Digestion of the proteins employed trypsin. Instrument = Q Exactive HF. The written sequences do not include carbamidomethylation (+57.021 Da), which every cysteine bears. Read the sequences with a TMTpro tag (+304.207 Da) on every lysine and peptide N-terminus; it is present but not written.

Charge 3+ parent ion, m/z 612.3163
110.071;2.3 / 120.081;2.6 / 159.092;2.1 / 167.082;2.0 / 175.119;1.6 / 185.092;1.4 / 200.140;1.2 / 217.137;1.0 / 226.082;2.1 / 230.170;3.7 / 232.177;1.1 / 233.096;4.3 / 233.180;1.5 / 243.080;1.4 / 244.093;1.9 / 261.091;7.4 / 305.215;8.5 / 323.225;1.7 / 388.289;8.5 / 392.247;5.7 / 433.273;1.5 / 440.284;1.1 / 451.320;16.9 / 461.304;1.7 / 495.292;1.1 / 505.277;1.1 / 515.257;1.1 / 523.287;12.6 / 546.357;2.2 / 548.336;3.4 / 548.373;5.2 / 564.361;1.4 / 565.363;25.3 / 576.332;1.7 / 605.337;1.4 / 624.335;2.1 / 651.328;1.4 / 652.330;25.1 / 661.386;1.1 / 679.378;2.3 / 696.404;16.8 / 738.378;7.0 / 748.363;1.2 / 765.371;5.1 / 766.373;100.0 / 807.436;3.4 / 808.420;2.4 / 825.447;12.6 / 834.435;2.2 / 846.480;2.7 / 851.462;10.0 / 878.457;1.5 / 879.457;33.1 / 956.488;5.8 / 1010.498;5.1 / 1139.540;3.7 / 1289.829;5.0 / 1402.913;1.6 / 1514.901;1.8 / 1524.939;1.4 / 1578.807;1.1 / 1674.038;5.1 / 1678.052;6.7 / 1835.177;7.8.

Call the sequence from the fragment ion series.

The precursor at m/z 612.3163 with charge 3+ has a neutral mass of 1833.927 Da.

Stepping through the y ions from the C-terminus, beginning from water plus a proton (19.018):
y1 451.320: +432.302 = K(+304.21)
y2 565.363: +114.043 = N
y3 696.404: +131.041 = M
y4 825.447: +129.043 = E
y5 956.488: +131.041 = M
Beyond the last y ion, up to the whole peptide (MH+): 878.45 = an unassigned stretch

b ladder as read from the N-terminus, with a proton (1.007) as the base:
b1 392.247: +391.240 = S with the terminal +304.21
b2 523.287: +131.040 = M
b3 652.330: +129.043 = E
b4 766.373: +114.043 = N
b5 879.457: +113.084 = L/I
b6 1010.498: +131.041 = M
b7 1139.540: +129.042 = E
MH+ minus water minus the last b ion: 677.38 = an unassigned stretch

The assignment is SMENIMEMNK, and calculation gives its mass as 1833.928 Da. Caveat: nothing in these steps tells L from I.

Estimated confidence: 99%
Assigned peaks: int EN-H2O 226.082, int ME-CO 233.096, int ME-H2O 243.080, int EN 244.093, int ME 261.091, whole tag 305.215, b1 392.247, y1 451.320, a2 495.292, b2-H2O 505.277, b2 523.287, y2-NH3 548.336, y2 565.363, a3 624.335, b3 652.330, y3-NH3 679.378, y3 696.404, a4 738.378, b4-H2O 748.363, b4 766.373, y4-H2O 807.436, y4-NH3 808.420, y4 825.447, a5 851.462, b5 879.457, y5 956.488, b6 1010.498, b7 1139.540